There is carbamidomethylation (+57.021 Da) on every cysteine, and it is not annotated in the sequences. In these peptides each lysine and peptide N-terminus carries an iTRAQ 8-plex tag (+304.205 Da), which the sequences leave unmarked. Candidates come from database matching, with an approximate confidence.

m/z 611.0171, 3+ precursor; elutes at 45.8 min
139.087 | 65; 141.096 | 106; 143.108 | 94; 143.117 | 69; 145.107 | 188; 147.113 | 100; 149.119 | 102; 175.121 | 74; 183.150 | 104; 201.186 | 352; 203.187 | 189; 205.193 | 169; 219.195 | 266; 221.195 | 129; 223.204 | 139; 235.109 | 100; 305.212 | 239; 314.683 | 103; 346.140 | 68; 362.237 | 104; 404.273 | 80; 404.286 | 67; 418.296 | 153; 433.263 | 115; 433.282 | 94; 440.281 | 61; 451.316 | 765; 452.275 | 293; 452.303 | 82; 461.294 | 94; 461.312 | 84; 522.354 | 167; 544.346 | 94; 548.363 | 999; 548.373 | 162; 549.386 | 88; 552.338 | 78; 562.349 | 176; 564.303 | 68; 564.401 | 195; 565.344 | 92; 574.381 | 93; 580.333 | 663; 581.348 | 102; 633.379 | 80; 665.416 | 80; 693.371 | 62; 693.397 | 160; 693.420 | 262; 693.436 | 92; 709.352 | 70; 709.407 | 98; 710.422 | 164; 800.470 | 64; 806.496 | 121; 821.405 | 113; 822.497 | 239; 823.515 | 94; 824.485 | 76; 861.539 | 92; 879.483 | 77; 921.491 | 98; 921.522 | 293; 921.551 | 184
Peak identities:
451.316,y(1)+ +K
548.373,y(2)+ +P
452.275,b(1)+ +F
580.333,b(2)+ +Q
693.420,b(3)+ +I
806.496,b(4)+ +L
921.522,b(5)+ +D
552.338,a(2)+
665.416,a(3)+
305.212,whole tag
Shortlist: {"FQILDFTNPK": "99%"}
Formula: C72[13C]14H135N19[15N]2O22
Monoisotopic mass: 1830.0501 Da
Matched intensity: 29%
Backbone bonds with an ion: 7 of 9
Protein match: Large ribosomal subunit protein uL1m (MRPL1, A0ABI7ZLU2)
Location: 109-118
Observed mass: 1830.029 Da
Order not fixed by the main ion series: F6-N8

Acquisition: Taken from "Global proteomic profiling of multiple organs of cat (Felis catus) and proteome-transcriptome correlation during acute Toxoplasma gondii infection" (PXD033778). The sample was taken from Felis catus. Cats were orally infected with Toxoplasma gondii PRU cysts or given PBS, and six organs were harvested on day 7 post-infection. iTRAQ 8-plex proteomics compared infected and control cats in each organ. Experimental condition: time: 7 days post-infection. Enzymatic digestion was performed using trypsin. Instrument of acquisition: TripleTOF 5600.